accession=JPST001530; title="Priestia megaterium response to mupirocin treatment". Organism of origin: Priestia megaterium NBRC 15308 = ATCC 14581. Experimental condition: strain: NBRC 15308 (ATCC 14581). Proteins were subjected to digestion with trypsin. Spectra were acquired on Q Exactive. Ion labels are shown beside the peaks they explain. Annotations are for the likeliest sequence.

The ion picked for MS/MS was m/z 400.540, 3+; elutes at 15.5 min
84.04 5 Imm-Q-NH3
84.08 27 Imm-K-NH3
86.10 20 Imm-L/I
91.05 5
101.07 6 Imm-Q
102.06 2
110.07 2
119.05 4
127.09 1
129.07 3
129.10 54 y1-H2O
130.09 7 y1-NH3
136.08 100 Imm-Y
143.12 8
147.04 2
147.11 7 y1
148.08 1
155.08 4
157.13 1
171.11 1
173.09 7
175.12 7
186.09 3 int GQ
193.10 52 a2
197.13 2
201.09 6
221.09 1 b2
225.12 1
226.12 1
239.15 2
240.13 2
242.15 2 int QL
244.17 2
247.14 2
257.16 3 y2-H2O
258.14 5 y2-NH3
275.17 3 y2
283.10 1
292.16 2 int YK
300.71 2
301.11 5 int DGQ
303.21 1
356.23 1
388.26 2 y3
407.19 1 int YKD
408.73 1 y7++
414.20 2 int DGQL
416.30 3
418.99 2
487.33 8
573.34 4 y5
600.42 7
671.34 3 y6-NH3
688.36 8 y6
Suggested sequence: GYYKDGQLQK
Assignment confidence: 0.99
Modifications: none
Calculated monoisotopic mass: 1198.5982 Da
Explained intensity: 78%
Bonds covered: 7 of 9
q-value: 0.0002
Measured neutral mass: 1198.598 Da